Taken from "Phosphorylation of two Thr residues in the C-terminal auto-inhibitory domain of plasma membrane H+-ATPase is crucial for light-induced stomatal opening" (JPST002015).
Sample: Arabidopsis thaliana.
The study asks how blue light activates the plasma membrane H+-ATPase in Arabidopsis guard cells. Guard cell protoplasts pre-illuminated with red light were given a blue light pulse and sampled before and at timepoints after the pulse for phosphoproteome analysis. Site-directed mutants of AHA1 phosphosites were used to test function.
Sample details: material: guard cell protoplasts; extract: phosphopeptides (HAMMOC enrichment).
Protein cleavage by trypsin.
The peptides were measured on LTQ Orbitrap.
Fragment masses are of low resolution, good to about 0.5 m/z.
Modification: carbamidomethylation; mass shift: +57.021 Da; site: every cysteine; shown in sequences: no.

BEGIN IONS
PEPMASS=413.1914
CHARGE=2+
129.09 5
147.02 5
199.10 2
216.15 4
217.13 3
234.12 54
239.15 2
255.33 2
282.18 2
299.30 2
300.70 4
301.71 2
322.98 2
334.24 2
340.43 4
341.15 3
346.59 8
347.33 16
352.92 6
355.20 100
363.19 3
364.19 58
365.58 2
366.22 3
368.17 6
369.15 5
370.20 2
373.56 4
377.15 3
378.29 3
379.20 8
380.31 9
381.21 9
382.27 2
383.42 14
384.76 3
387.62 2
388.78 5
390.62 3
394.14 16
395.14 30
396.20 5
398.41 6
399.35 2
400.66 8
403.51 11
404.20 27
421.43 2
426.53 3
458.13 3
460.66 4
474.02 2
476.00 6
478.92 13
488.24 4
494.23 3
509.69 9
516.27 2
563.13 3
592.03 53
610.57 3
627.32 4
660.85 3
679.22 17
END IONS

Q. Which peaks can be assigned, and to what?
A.
- y1, 147.02
- y2, 234.12
- y3, 347.33
- y5, 627.32
- b2, 199.10
- b4, 478.92
- b5, 592.03
- b6, 679.22
- y2-H2O, 216.15
- b5-H3PO4, 494.23
- parent-H3PO4(2+), 364.19
- parent-H2O(2+), 404.20

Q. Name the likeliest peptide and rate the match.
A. [-17.0265]-QSS[+79.9663]LLSK
Assignment confidence: very likely

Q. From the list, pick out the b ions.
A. b2, b4, b5 and b6.

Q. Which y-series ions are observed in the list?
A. y1, y2, y3 and y5.

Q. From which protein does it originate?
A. Dynamin-2A (DRP2A, Q9SE83), residues 804 to 810; it is shared, with other genes numbering 8.